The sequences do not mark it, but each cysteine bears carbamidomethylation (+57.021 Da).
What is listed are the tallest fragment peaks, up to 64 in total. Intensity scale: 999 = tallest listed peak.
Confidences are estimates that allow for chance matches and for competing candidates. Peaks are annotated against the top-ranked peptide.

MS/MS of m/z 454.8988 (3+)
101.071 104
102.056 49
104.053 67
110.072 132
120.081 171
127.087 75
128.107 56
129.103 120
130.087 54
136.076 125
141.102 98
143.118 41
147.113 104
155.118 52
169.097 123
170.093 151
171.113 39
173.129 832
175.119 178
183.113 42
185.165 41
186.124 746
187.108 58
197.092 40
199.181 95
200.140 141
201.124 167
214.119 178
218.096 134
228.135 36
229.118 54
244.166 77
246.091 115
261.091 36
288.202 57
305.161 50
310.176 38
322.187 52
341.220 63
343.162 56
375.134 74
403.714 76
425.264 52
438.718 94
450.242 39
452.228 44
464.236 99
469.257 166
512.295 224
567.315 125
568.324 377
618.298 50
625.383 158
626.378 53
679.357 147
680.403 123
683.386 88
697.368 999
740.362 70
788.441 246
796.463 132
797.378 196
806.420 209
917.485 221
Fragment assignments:
mz,ion
175.119,y1 +R
288.202,y2 +L
425.264,y3 +H
512.295,y4 +S
625.383,y5 +L
788.441,y6 +Y
917.485,y7 +E
201.124,b2 +TV
450.242,y7-H2O^2
183.113,b2-H2O
173.129,a2
375.134,int. NME
102.056,imm. E
104.053,imm. M
110.072,imm. H
136.076,imm. Y
Shortlist: {"TVNMEYLSHLR": "near certain, 99%"}
Theoretical neutral mass: 1361.6762 Da
Precursor error: -1.2 ppm
Intensity explained: 30%
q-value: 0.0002

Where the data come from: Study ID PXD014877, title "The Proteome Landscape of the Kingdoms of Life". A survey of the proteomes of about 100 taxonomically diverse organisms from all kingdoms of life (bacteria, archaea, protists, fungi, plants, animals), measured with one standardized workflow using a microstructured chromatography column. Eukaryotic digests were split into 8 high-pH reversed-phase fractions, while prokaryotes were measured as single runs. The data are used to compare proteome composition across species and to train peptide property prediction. Digestion of the proteins employed trypsin. The measurements used Q Exactive as the mass spectrometer and HCD for fragmentation.